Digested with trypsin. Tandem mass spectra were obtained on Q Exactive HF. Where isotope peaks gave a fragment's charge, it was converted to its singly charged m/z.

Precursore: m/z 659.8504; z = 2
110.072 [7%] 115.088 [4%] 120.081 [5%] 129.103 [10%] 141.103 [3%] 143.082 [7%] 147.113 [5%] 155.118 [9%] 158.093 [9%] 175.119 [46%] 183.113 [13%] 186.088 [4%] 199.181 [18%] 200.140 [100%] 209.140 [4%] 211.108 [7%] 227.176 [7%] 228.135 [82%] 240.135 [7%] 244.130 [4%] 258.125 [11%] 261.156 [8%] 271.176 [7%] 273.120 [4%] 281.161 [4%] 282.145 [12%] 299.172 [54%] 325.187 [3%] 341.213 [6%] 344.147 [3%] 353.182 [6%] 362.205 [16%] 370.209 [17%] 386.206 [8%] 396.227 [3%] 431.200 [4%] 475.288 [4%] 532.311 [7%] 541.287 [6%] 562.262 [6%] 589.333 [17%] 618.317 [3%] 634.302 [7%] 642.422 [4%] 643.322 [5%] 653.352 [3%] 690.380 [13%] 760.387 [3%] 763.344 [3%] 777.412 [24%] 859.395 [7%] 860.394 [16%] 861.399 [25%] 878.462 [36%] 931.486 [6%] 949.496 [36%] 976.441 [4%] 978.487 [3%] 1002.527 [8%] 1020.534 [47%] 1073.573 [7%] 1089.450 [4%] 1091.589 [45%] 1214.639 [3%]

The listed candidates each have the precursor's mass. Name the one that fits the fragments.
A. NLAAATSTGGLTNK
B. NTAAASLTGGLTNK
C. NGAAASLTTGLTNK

A: NLAAATSTGGLTNK. b and y ions with a match: 14 for A, 7 for B and 5 for C.

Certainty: very strong, 99%
Fragment annotation: 147.113 is y1+; 261.156 is y2+; 362.205 is y3+; 475.288 is y4+; 532.311 is y5+; 589.333 is y6+; 690.380 is y7+; 777.412 is y8+; 878.462 is y9+; 949.496 is y10+; 1020.534 is y11+; 228.135 is b2+; 299.172 is b3+; 370.209 is b4+; 129.103 is y1-H2O+; 244.130 is y2-NH3+; 760.387 is y8-NH3+; 931.486 is y10-H2O+; 1002.527 is y11-H2O+; 211.108 is b2-NH3+; 281.161 is b3-H2O+; 282.145 is b3-NH3+; 353.182 is b4-NH3+; 200.140 is a2+; 271.176 is a3+; 115.088 is int. AA-CO; 143.082 is int. AA; 386.206 is int. GLTN